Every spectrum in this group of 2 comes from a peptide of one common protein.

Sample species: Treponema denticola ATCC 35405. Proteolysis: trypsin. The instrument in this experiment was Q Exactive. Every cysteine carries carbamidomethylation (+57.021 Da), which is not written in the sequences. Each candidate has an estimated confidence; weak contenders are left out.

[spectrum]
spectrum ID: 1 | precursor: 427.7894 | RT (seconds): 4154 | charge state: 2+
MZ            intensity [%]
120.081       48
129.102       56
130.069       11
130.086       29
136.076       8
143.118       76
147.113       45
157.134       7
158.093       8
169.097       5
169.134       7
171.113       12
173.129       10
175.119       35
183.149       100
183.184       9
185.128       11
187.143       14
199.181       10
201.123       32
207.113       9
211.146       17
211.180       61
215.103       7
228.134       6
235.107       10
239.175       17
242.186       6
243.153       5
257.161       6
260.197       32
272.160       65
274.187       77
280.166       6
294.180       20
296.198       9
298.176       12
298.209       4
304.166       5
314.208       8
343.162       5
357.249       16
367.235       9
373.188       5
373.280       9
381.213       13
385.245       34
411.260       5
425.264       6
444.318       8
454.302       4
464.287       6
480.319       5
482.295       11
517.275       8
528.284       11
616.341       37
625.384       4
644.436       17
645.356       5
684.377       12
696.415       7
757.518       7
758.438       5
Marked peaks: 183.15 a2, 272.16 int(SLA), 129.10 y1-H2O, 147.11 y1, 385.25 int(ISLA), 260.20 y2, 130.09 y1-NH3, 211.15 b2, 644.44 y6, 298.18 b3, 482.30 b5, 373.28 y3, 444.32 y4, 314.21 y6-NH3²⁺, 757.52 y7, 464.29 b5-H2O, 280.17 b3-H2O, 242.19 y2-H2O, 411.26 b4, 454.30 a5
Rank 1: PISLAILK - 99%

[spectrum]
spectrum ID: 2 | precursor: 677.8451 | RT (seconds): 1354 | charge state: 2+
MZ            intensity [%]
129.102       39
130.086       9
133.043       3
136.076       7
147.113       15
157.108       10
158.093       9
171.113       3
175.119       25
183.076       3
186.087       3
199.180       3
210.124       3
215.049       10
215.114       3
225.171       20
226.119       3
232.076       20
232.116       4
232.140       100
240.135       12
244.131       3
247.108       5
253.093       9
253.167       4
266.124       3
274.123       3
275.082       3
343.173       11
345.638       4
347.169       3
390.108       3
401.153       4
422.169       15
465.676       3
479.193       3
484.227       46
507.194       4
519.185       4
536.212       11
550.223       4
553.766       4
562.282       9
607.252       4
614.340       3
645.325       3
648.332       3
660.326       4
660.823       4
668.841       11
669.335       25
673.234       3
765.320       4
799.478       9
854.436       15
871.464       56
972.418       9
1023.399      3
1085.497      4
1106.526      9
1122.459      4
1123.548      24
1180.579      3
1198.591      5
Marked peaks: 232.14 y2, 871.46 b8, 484.23 y4, 669.34 precursor-NH3²⁺, 175.12 y1, 1123.55 b10, 854.44 b8-NH3, 668.84 precursor-H2O²⁺, 157.11 y1-H2O, 562.28 b10²⁺, 253.09 int(DH), 1106.53 b10-NH3, 158.09 y1-NH3, 972.42 y9, 1198.59 y11, 253.17 b2-NH3, 1085.50 y10, 553.77 b10-NH3²⁺, 186.09 int(GQ), 215.11 y2-NH3, 1180.58 b11, 171.11 int(IG), 347.17 y3
Rank 1: RIIGQSTDHDGR - 99%

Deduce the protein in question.
Glycine cleavage system P protein, subunit 1 (gcvP1, Q73M84).

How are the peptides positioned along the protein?
PISLAILK (236-243), RIIGQSTDHDGR (287-298).

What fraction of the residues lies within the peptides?
covered=20; length=434 residues; coverage=5%